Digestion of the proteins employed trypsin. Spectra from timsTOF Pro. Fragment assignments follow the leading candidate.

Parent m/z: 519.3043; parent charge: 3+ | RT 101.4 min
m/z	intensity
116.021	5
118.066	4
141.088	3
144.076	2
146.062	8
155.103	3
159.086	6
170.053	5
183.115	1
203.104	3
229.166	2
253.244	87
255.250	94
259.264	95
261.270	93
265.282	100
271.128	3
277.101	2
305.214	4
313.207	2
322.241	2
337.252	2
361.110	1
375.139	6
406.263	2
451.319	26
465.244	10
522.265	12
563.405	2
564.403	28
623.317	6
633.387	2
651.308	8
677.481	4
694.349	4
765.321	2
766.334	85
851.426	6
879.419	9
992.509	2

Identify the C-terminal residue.
Lysine, i.e. K.

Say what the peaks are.
  766.334 b4
  564.403 y2
  451.319 y1
  522.265 b2
  465.244 b1
  879.419 b5
  651.308 b3
  851.426 a5
  623.317 a3
  677.481 y3
  305.214 whole tag
  992.509 b6

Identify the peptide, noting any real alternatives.
[+304.2071]-C[+57.0215]GEDLIIK[+304.2071], probability 0.99

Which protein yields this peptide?
TAR DNA-binding protein 43 (Tardbp, A0A8C2LUF5), residues 244 to 251; it is shared, with other genes numbering 1.

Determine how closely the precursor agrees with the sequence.
theoretical_mz=519.3052; error=-1.7 ppm.